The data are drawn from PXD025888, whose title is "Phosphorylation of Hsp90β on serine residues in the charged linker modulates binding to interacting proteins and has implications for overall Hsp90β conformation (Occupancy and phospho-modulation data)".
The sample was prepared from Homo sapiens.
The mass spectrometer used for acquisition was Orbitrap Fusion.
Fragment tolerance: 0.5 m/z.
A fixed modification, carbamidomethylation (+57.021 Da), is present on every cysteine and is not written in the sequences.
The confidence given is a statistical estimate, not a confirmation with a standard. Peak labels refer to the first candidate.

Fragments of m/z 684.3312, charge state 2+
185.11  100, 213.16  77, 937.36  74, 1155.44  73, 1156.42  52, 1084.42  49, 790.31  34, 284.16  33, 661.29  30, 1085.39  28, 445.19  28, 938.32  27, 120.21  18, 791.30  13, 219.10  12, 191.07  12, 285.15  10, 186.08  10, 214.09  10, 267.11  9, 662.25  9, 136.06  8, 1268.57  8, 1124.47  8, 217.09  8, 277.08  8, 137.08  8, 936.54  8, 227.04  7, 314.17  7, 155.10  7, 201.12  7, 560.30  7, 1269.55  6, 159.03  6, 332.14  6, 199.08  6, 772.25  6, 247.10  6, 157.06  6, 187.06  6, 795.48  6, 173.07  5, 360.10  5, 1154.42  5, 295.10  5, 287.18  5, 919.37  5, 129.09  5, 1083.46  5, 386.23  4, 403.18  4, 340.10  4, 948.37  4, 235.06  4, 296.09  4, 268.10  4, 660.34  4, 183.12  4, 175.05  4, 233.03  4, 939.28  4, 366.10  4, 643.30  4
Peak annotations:
y2 +ER[+10.0083] 314.17
y3 +M 445.19
y5 +TD 661.29
y6 +E 790.31
y7 +F 937.36
y8 +F 1084.42
y9 +A 1155.44
y10 +L 1268.57
b2 +VL 213.16
b3 +A 284.16
y5-H2O 643.30
y6-H2O 772.25
y7-H2O 919.37
b3-NH3 267.11
a4 403.18
y1 or a2 185.11
imm(F) 120.21
y5 13C 662.25
y6 13C 791.30
y7 13C 938.32
y8 13C 1085.39
y9 13C 1156.42
y10 13C 1269.55
Peptide call: VLAFFETDMER[+10.0083]
Assignment confidence: 0.99
Close rivals: -
Mods: a heavy SILAC label on R11
Molecular formula: C55[13C]6H92N10[15N]4O19S
Calculated monoisotopic mass: 1366.6467 Da
Precursor mass error: +0.9 ppm
Matched intensity: 73%
Cleavages seen: 8 of 10
Precursor neutral mass: 1366.648 Da
Stretches of unproven order: T7-D8, E10-R11